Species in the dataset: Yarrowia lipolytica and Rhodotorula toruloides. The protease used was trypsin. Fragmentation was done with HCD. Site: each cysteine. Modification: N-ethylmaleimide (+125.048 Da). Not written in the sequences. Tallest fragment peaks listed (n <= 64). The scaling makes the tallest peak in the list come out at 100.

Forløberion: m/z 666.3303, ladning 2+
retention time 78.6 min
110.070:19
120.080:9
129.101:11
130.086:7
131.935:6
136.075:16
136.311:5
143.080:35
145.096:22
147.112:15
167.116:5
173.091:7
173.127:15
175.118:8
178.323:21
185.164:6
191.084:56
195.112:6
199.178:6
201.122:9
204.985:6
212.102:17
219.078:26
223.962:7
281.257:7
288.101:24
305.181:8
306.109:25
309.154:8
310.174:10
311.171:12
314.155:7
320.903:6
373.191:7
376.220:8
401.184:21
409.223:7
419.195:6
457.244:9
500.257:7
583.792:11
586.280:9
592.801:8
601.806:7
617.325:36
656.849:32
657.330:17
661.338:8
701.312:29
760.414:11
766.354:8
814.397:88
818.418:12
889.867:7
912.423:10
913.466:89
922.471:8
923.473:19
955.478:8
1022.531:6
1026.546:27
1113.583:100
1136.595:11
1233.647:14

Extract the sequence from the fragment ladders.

Precursor: m/z 666.3303; charge: 2+; neutral mass: 1330.646 Da.

Series: y; read from: C-terminus; start: water plus a proton (19.018):
y1 147.112: +128.094 = K
y2 310.174: +163.062 = Y
y3 457.244: +147.070 = F
y4 586.280: +129.036 = E
y5 701.312: +115.032 = D
y6 814.397: +113.085 = L/I
y7 913.466: +99.069 = V
y8 1026.546: +113.080 = L/I
y9 1113.583: +87.037 = S
How far from the last y ion to MH+? 218.07 = a gap, perhaps A + M(+15.99), or M + S

b-ion ladder, read starting at the N-terminus, from a single proton (1.007):
b2 219.078: +218.071 = a gap, perhaps A + M(+15.99), or M + S
b3 306.109: +87.031 = S
b4 419.195: +113.086 = L/I

Together the steps give [218.071 Da]SLVLDEFYK, with each open stretch written as its mass. I and L are not distinguished.

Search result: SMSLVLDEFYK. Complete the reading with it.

218.071 Da is SM, whose residues add up to 218.073.
The whole peptide comes to 1330.648 Da, against 1330.646 measured.

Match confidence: 99%
Ion assignments:
m/z 147.112: y1
m/z 310.174: y2
m/z 457.244: y3
m/z 586.280: y4
m/z 701.312: y5
m/z 814.397: y6
m/z 913.466: y7
m/z 1026.546: y8
m/z 1113.583: y9
m/z 219.078: b2
m/z 306.109: b3
m/z 419.195: b4
m/z 129.101: y1-H2O
m/z 130.086: y1-NH3
m/z 288.101: b3-H2O
m/z 401.184: b4-H2O
m/z 500.257: b5-H2O
m/z 191.084: a2
m/z 657.330: precursor-H2O(2+)
m/z 173.127: internal SL-CO
m/z 201.122: internal SL
m/z 120.080: imm. F
m/z 136.075: imm. Y